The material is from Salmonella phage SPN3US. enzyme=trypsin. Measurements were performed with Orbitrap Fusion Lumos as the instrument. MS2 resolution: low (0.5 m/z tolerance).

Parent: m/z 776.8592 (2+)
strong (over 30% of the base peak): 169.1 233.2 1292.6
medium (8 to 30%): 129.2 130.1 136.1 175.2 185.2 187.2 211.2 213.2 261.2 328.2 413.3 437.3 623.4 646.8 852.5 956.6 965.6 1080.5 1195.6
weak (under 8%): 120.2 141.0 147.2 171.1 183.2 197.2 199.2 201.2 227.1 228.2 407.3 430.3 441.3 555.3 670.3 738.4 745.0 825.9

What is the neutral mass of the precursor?
The neutral mass is 1551.704 Da, from (m/z − 1.00728) × 2.

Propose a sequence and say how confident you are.
M(ox)LPDDINDWYVR (prob. 99%)

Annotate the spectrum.
120.2 (a1) | 136.1 (Y immonium) | 175.2 (y1) | 233.2 (a2) | 261.2 (b2) | 437.3 (y3) | 623.4 (y4) | 646.8 (y10^2) | 738.4 (y5) | 852.5 (y6) | 965.6 (y7) | 1080.5 (y8) | 1195.6 (y9) | 1292.6 (y10)

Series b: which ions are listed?
b2.

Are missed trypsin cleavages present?
None present.

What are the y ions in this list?
y1, y3, y4, y5, y6, y7, y8, y9 and y10.